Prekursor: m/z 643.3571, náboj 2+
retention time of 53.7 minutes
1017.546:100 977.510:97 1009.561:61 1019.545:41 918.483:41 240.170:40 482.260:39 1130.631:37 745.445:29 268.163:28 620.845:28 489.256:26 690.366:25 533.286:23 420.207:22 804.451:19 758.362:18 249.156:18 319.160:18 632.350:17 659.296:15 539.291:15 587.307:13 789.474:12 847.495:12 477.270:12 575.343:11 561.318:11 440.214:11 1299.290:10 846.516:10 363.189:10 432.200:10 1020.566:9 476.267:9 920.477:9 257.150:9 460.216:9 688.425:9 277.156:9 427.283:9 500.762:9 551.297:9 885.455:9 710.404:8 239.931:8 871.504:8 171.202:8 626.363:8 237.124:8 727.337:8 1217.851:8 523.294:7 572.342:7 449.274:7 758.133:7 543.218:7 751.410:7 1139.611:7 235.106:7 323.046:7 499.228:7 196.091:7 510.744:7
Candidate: YLYTLVITD(cam)K, fairly confident
Modified residues: carbamidomethylation on D9
Error: +2.4 ppm
Matched intensity: 19%
Bonds covered: 8 of 9
Source protein: Large ribosomal subunit protein eL38 (RPL38, P63173)
Residues: 41-50
Species: Homo sapiens
Order not fixed by the main ion series: Y1-L2
What each peak is: y2 at 319.160; y3 at 420.207; y4 at 533.286; y5 at 632.350; y6 at 745.445; y8 at 1009.561; b2 at 277.156; b3 at 440.214; b9 at 1139.611; a2 at 249.156

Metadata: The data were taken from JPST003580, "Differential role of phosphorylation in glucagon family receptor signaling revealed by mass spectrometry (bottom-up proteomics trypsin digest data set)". Sample species: Homo sapiens. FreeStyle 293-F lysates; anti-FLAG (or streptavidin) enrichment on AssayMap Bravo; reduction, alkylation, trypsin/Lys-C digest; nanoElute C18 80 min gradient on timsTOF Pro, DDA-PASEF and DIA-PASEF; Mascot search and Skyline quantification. The protease used was trypsin.